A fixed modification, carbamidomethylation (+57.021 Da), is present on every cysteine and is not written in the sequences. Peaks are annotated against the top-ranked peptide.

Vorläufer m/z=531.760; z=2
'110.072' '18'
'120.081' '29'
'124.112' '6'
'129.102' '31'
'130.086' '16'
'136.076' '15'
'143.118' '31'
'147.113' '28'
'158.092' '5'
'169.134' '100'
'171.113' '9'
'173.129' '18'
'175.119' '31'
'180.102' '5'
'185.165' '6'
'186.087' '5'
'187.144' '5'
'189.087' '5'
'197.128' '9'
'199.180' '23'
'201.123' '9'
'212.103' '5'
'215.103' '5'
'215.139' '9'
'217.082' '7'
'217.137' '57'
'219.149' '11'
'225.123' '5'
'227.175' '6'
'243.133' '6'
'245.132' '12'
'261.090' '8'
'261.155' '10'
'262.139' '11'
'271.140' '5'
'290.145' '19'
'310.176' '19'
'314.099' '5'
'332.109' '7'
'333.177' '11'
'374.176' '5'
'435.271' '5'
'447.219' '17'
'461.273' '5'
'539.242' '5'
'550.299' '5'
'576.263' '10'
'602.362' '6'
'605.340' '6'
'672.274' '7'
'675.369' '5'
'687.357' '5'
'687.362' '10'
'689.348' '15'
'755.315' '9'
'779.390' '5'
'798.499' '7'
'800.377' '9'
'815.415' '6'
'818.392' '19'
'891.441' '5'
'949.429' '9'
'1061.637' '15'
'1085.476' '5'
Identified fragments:
* 147.11 = y1
* 262.14 = y2
* 333.18 = y3
* 447.22 = y4
* 576.26 = y5
* 689.35 = y6
* 818.39 = y7
* 949.43 = y8
* 245.13 = b2
* 374.18 = b3
* 129.10 = y1-H2O
* 130.09 = y1-NH3
* 800.38 = y7-H2O
* 217.14 = a2
Shortlist:
#1 LMELENADK | 0.99
Elemental formula: C44H75N11O17S; Theoretical neutral mass: 1061.5063 Da; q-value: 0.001; Measured neutral mass: 1061.505 Da

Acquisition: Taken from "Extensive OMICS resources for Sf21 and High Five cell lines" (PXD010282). The study's record names Spodoptera frugiperda and Trichoplusia ni. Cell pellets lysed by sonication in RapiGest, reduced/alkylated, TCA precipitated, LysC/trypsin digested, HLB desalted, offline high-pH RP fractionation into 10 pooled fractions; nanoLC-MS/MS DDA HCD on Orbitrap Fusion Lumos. Conditions of this sample: strain: Sf21; material: cells; extract: tryptic peptides, high pH reversed-phase prefractionated; method: MaxQuant Andromeda peak list, HCD FTMS. Protein digestion was performed with trypsin. Fragment m/z values are singly charged equivalents where a charge could be assigned, and as recorded otherwise.